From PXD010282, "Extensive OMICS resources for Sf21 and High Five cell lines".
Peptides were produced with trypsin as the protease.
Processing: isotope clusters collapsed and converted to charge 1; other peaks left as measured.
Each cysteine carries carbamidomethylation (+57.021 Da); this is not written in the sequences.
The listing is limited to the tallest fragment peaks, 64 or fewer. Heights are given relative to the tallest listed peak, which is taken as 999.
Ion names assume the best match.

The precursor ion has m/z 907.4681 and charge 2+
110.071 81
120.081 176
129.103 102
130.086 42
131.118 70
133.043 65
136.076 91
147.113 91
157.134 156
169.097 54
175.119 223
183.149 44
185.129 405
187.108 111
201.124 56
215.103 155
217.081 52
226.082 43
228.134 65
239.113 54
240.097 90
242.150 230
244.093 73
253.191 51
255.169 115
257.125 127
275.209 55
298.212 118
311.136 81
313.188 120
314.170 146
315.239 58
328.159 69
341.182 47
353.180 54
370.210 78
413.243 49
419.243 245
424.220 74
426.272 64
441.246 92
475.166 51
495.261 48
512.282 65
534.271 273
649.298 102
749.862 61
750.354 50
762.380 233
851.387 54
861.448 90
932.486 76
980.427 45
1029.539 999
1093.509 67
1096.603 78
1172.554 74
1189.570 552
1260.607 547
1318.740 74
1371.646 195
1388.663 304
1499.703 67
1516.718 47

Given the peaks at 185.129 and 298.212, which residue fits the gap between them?
A difference of 113.083 is observed; it matches leucine or isoleucine (L/I), residue mass 113.084.

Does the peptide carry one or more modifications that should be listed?
No reportable modification.

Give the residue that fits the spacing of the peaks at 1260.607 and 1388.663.
Taking the difference yields 128.056, in agreement with glutamine (Q), residue mass 128.059.

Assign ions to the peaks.
| m/z | ion |
|---|---|
| 133.043 | imm. C(cam) |
| 157.134 | a2 |
| 169.097 | internal PA |
| 175.119 | y1 |
| 185.129 | b2 |
| 242.150 | internal LQ |
| 257.125 | internal QQ |
| 298.212 | b3 |
| 313.188 | internal ALQ |
| 328.159 | internal QQA |
| 370.210 | internal LQQ |
| 419.243 | y3 |
| 426.272 | b4 |
| 441.246 | internal ALQQ |
| 534.271 | y4 |
| 649.298 | y5 |
| 749.862 | y13-H2O^2+ |
| 750.354 | y13-NH3^2+ |
| 762.380 | y6 |
| 861.448 | y7 |
| 932.486 | y8 |
| 1029.539 | y9 |
| 1189.570 | y10 |
| 1260.607 | y11 |
| 1371.646 | y12-NH3 |
| 1388.663 | y12 |
| 1499.703 | y13-NH3 |
| 1516.718 | y13 |

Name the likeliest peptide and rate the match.
IALQQACPAVLDDMLR - almost certain